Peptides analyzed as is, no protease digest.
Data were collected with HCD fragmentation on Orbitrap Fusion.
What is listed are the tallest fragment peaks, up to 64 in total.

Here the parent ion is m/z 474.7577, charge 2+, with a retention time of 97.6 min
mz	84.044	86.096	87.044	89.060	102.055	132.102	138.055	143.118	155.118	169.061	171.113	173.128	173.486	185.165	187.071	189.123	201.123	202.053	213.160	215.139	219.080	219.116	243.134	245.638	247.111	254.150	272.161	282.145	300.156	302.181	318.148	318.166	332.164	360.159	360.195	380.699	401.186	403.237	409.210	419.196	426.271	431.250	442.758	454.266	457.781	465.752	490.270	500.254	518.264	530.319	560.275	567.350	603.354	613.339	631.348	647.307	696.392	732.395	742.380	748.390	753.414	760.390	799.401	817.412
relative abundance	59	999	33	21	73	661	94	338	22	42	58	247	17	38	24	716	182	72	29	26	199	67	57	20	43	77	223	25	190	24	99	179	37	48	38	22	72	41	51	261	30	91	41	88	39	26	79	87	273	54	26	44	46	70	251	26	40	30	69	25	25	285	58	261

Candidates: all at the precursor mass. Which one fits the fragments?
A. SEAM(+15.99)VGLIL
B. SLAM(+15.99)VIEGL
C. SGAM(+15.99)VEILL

Best fit: B
The number of matched b and y ions is 2 for A, 13 for B and 2 for C.

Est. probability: 0.99
Annotated peaks: [(86.096, "L/I immonium"), (189.123, "y2"), (132.102, "y1"), (760.390, "b7"), (518.264, "b5"), (419.196, "b4"), (817.412, "b8"), (631.348, "b6"), (173.128, "a2"), (272.161, "b3"), (219.080, "int. AM(+15.99)"), (300.156, "y3-18"), (201.123, "b2"), (318.166, "y3"), (318.148, "int. AM(+15.99)V"), (431.250, "y4"), (454.266, "b5-64"), (500.254, "b5-18"), (490.270, "a5"), (254.150, "b3-18"), (102.055, "E immonium"), (401.186, "b4-18"), (613.339, "b6-18"), (742.380, "b7-18"), (219.116, "int. M(+15.99)V-28"), (84.044, "E-18 immonium"), (171.113, "y2-18"), (799.401, "b8-18"), (243.134, "int. IE"), (530.319, "y5"), (603.354, "a6"), (567.350, "b6-64"), (247.111, "int. M(+15.99)V"), (169.061, "int. EG-18"), (442.758, "prec-64^2"), (696.392, "b7-64"), (185.165, "int. VI-28"), (360.195, "int. M(+15.99)VI"), (332.164, "int. LAM(+15.99)"), (732.395, "a7"), (213.160, "int. VI"), (465.752, "prec-18^2"), (215.139, "int. IE-28"), (748.390, "y7"), (753.414, "b8-64"), (187.071, "int. EG")]